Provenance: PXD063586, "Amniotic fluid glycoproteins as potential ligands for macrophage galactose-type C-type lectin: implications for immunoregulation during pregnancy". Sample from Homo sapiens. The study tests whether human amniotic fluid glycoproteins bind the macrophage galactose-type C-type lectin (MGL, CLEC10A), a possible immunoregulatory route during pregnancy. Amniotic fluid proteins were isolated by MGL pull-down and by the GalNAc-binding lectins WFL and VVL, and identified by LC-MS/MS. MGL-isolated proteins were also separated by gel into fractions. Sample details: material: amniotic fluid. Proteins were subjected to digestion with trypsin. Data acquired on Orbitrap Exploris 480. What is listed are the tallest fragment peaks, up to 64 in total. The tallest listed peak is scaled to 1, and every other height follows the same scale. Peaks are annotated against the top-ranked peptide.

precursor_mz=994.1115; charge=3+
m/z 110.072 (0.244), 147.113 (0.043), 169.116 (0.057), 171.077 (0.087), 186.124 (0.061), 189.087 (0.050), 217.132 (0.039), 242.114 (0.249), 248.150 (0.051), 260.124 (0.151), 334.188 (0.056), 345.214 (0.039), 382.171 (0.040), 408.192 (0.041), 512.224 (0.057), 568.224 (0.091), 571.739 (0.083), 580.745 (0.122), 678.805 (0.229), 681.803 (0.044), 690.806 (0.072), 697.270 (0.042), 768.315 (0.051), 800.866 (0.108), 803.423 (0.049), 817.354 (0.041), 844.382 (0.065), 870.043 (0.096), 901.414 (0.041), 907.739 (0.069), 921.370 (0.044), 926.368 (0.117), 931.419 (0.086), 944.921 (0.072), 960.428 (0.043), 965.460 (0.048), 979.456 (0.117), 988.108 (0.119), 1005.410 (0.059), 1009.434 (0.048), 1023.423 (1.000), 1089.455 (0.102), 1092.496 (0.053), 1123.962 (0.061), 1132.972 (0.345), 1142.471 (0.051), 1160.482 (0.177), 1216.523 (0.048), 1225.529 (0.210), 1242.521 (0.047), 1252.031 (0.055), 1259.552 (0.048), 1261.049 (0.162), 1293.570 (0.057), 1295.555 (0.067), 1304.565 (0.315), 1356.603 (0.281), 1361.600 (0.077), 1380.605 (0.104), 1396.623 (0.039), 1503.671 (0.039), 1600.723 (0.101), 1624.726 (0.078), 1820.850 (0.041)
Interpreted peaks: 110.072 immonium H, 147.113 y1, 171.077 b2-H2O, 189.087 b2, 242.114 b3-H2O, 260.124 b3, 334.188 int. PVH, 408.192 y3, 568.224 y4, 571.739 y10-H2O²⁺, 580.745 y10²⁺, 678.805 y12²⁺, 681.803 b13-H2O²⁺, 690.806 b13²⁺, 697.270 y5, 800.866 y14²⁺, 803.423 b8, 844.382 y15²⁺, 907.739 y24³⁺, 926.368 y8, 931.419 y25³⁺, 944.921 y17²⁺, 960.428 y26³⁺, 979.456 b18²⁺, 988.108 p-H2O³⁺, 1005.410 y9-H2O, 1009.434 y18²⁺, 1023.423 y9, 1089.455 y19²⁺, 1092.496 b10, 1123.962 y20-H2O²⁺, 1132.972 y20²⁺, 1142.471 y10-H2O, 1160.482 y10, 1216.523 y21-H2O²⁺, 1225.529 y21²⁺, 1242.521 y11-NH3, 1259.552 y11, 1261.049 y22²⁺, 1293.570 b12, 1295.555 y23-H2O²⁺, 1304.565 y23²⁺, 1356.603 y12, 1380.605 b13, 1396.623 y25²⁺, 1503.671 y13, 1600.723 y14, 1624.726 b15, 1820.850 b17
Call: TSALSAK(cam)SC(cam)ESNSPFPVHPGTAEC(cam)C(cam)TK - good
PTMs: carbamidomethylation on K7, carbamidomethylation on C9, carbamidomethylation on C24 and carbamidomethylation on C25; Molecular formula: C122H194N36O45S3; Precursor mass error: -1.1 ppm; Bond coverage: 22 of 26; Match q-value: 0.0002; Taxon: Homo sapiens; Observed mass: 2979.313 Da; Stretches of unproven order: S11-N12, G20-A22, C25-T26